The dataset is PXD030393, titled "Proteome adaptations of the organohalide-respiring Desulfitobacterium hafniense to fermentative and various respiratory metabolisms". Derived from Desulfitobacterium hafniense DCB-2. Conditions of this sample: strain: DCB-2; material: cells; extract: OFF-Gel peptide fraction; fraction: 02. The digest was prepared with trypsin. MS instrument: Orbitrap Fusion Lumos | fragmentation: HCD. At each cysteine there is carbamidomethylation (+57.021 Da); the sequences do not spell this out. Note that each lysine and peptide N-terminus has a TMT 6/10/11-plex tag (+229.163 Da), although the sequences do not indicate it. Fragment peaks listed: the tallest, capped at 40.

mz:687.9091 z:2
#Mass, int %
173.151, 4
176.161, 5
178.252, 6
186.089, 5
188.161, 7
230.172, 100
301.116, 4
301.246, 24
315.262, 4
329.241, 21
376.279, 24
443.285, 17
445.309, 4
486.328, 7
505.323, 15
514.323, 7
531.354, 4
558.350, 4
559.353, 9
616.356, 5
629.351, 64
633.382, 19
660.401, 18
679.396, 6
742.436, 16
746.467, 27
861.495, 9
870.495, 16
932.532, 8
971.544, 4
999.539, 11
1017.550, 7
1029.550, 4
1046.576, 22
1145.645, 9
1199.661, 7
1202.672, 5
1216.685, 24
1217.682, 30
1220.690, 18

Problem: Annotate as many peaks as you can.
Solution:
376.279  y1
505.323  y2
633.382  y3
746.467  y4
861.495  y5
932.532  y6
1046.576  y7
329.241  b1
443.285  b2
514.323  b3
629.351  b4
742.436  b5
870.495  b6
999.539  b7
616.356  y3-NH3
1029.550  y7-NH3
301.246  a1
486.328  a3
971.544  a7
679.396  prec-NH3^2
186.089  internal-NA
301.116  internal-NAD
230.172  intact tag

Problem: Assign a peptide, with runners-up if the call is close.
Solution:
1. VNADIQEK (confident, 99%)

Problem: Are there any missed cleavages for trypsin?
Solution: Zero missed sites.

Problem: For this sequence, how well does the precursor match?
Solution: Taking 687.9033 as the calculated m/z, the error equals +8.4 ppm.

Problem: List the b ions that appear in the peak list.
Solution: b1, b2, b3, b4, b5, b6 and b7.